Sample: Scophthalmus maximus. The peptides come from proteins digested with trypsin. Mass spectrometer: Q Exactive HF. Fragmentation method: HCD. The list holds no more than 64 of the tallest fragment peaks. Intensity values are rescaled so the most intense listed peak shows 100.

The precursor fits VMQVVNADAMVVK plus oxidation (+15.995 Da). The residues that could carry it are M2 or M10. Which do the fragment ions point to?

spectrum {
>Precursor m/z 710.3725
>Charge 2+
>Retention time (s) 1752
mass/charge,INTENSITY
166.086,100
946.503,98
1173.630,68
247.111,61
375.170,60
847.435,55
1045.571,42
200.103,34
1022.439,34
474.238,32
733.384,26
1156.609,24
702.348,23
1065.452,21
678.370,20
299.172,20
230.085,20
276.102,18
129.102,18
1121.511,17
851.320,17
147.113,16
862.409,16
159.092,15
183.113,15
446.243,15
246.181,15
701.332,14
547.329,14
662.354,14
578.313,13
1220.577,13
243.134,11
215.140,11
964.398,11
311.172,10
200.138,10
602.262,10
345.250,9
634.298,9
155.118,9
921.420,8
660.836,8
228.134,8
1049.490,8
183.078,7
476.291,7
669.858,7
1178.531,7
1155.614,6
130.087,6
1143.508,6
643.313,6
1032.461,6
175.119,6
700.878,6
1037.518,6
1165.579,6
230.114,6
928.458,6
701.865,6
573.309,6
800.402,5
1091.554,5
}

It is M2, and not M10, that fits b2 at 247.111, y9 at 946.503 and y11 at 1173.630. The site is M2, and the peptide is written VM(+15.99)QVVNADAMVVK.

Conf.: almost certain, 99%
Ion assignments: 129.102 is y1-H2O, 130.087 is y1-NH3, 147.113 is y1, 183.113 is b2-CH4SO, 200.138 is int(QV-CO), 228.134 is int(QV), 246.181 is y2, 247.111 is b2, 276.102 is int(M(+15.99)Q), 311.172 is b3-CH4SO, 345.250 is y3, 375.170 is b3, 446.243 is a4, 474.238 is b4, 476.291 is y4, 547.329 is y5, 573.309 is b5, 578.313 is y11-H2O^2+, 660.836 is y12^2+, 662.354 is y6, 678.370 is precursor-CH4SO^2+, 733.384 is y7, 847.435 is y8, 946.503 is y9, 1045.571 is y10, 1155.614 is y11-H2O, 1156.609 is y11-NH3, 1173.630 is y11